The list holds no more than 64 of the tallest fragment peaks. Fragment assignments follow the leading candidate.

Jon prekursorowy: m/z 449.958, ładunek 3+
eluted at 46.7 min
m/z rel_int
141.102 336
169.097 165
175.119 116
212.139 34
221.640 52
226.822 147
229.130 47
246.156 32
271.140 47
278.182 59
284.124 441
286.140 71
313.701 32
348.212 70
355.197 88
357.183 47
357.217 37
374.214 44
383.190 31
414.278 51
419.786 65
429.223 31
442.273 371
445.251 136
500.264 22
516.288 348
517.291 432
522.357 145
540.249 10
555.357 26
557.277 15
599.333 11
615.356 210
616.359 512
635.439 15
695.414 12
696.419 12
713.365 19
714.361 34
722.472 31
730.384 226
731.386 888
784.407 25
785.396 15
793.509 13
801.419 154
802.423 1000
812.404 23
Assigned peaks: y2 522.357; y3 635.439; y4 722.472; y5 793.509; b1 442.273; b1^2 221.640; b2 555.357; b2^2 278.182; b3^2 313.701; b4^2 357.217; b4-H2O 695.414; b4-H2O^2 348.212; a1 414.278
Peptide: (tmtpro)-HIASIAK(tmtpro) (prob. 0.90)
Modified residues: a TMTpro tag on the N-terminus and a TMTpro tag on K7; Elemental formula: C49[13C]14H108N12[15N]4O15; Backbone bonds with an ion: 5 of 6; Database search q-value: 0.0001; Source protein: Putative phosphodiesterase/alkaline phosphatase D (phoD, Q6MK96); Taxon: Bdellovibrio bacteriovorus

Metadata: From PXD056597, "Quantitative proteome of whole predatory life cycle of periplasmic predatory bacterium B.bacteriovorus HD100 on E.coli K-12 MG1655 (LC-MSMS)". Taxonomy: Bdellovibrio bacteriovorus HD100. The sample: strain: HD100 and K-12 MG1655; material: cell pellet; genotype: wild type; medium: Ca/HEPES buffer. Proteins were proteolysed with trypsin. Analysis was carried out on Orbitrap Fusion Lumos.